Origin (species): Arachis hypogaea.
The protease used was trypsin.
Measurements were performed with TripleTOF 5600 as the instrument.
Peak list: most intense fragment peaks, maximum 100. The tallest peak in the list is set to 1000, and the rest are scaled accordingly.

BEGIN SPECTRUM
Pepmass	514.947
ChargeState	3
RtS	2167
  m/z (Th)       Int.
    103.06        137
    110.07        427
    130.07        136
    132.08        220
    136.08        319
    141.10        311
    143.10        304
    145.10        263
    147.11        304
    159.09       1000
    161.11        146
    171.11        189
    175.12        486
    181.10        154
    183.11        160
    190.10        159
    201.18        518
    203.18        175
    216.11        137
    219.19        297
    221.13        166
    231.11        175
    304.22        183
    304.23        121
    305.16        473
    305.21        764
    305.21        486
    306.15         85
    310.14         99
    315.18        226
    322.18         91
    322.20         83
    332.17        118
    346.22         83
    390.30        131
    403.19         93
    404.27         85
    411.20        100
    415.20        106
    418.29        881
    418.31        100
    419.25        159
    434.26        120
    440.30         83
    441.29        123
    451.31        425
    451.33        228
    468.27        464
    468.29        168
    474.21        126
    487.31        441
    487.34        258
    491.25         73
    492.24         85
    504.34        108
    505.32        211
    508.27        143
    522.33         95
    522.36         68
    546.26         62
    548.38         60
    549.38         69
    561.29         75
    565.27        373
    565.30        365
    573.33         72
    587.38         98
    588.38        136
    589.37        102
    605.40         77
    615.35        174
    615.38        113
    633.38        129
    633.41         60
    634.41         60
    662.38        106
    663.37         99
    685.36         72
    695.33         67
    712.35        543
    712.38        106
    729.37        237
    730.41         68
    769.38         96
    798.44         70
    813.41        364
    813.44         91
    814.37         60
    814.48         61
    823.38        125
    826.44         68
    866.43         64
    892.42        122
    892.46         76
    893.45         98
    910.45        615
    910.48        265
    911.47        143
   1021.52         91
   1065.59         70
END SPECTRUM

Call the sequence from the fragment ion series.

The precursor has m/z 514.947 and charge 3+, which gives a neutral mass of 1541.819 Da.

The y ladder begins at 19.018 (water plus a proton) and is read from the C-terminus:
y1 175.12: +156.10 = R
y2 322.18: +147.06 = F
y3 508.27: +186.09 = W
y4 565.30: +57.03 = G
y6 813.41: +248.11 = perhaps F + T (order unknown)
y7 910.45: +97.04 = P
Delta mass, final y ion to intact peptide (MH+): 632.38 = a stretch that the mass alone does not identify

b fragments, read from the N-terminus, starting with one proton (1.007):
b1 418.29: +417.28 = L/I with the terminal +304.21
b2 505.32: +87.03 = S
b3 633.38: +128.06 = Q

These singly charged ions give only part of the sequence: [iTRAQ8plex]-LSQP[248.11]GWFR. Any L could be I.

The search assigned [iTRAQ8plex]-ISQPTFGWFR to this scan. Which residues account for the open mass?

248.11 = TF (calculated 248.116)
Peptide mass: 1541.830 Da (calculated).

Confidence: 99%
Fragment annotation:
159.09: immonium W
175.12: y1
305.16: y2-NH3
305.21: cleaved tag
322.18: y2
390.30: a1
403.19: internal-PTFG
418.29: b1
487.31: b2-H2O
491.25: y3-NH3
505.32: b2
508.27: y3
565.30: y4
605.40: a3
615.38: b3-H2O
633.38: b3
695.33: y5-NH3
712.35: y5
813.41: y6
892.42: y7-H2O
910.45: y7